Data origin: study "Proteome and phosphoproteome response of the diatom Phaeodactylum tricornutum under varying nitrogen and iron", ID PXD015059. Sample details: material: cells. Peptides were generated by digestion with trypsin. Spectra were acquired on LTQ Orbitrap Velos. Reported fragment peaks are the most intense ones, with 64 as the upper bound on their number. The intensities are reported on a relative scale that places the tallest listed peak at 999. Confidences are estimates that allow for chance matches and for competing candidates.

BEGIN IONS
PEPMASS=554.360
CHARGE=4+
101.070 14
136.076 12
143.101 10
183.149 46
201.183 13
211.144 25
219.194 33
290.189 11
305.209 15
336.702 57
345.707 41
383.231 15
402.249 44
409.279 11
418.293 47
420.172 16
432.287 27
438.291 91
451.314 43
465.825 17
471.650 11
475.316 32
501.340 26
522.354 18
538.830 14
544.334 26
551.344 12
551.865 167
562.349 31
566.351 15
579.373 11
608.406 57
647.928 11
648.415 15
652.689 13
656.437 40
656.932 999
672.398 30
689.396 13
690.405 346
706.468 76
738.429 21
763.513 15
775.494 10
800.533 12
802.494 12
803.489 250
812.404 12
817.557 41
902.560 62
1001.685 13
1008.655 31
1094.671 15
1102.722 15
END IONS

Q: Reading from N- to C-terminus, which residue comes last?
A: Lysine, written K.

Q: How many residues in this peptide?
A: Peptide length = 15 residues.

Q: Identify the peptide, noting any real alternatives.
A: [+304.2054]-LGSQIVPLTALPLRK[+304.2054], 99%

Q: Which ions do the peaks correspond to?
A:
Imm-Q 101.07
PL-CO internal 183.15
PL internal 211.14
whole tag 305.21
PLTA internal 383.23
y4++ 409.28
b1+ 418.29
y9+++ 438.29
y1+ 451.31
y5++ 465.83
b2+ 475.32
y6++ 501.34
b3-H2O+ 544.33
y7++ 551.87
b3+ 562.35
y8++ 608.41
y9-H2O++ 647.93
y9-NH3++ 648.42
y9++ 656.93
b4-H2O+ 672.40
b4+ 690.41
y10++ 706.47
a5+ 775.49
y4-NH3+ 800.53
b5+ 803.49
y4+ 817.56
b6+ 902.56
y6+ 1001.69
y7+ 1102.72